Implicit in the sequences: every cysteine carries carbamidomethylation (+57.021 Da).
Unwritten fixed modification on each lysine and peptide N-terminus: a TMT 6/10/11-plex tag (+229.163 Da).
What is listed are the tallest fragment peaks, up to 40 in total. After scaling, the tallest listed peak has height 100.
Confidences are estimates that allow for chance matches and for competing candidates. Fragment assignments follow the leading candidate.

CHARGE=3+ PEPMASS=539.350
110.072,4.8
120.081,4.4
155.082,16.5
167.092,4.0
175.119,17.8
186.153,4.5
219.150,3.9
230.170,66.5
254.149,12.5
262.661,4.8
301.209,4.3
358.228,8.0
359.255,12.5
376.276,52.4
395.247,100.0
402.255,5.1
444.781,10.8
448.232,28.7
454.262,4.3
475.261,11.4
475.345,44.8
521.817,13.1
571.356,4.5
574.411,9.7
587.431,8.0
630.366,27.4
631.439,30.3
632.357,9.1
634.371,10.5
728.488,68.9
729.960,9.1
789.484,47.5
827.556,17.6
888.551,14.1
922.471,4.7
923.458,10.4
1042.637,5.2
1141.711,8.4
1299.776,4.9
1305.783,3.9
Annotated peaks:
y(1) +K: 376.276
y(2) +V: 475.345
y(3) +V: 574.411
y(4) +G: 631.439
y(5) +P: 728.488
y(6) +V: 827.556
b(1) +K: 587.431
b(3) +SD: 789.484
b(3)^2: 395.247
b(4) +V: 888.551
b(4)^2: 444.781
b(6) +PG: 1042.637
b(6)^2: 521.817
b(7) +V: 1141.711
b(7)^2: 571.356
y(1)-NH3: 359.255
int(PG): 155.082
int(VPG): 254.149
intact tag: 230.170
Match: KSDVPGVVK
Confidence: very high, 99%
Share of listed intensity explained: 74% | Bonds covered: 7 of 8 | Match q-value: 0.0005 | From protein: Isoform 2 of 5'-AMP-activated protein kinase catalytic subunit alpha-1 (PRKAA1, Q13131-2) | Species: Homo sapiens | Neutral mass: 1615.028 Da | Residues the ladder does not order: S2-D3

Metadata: Organism: Homo sapiens. Conditions of this sample: material: lysate mix of HEK293, K-562, HepG2 cells and placenta; method: kinobeads pull-down, TMT labelled. For digestion, trypsin was used.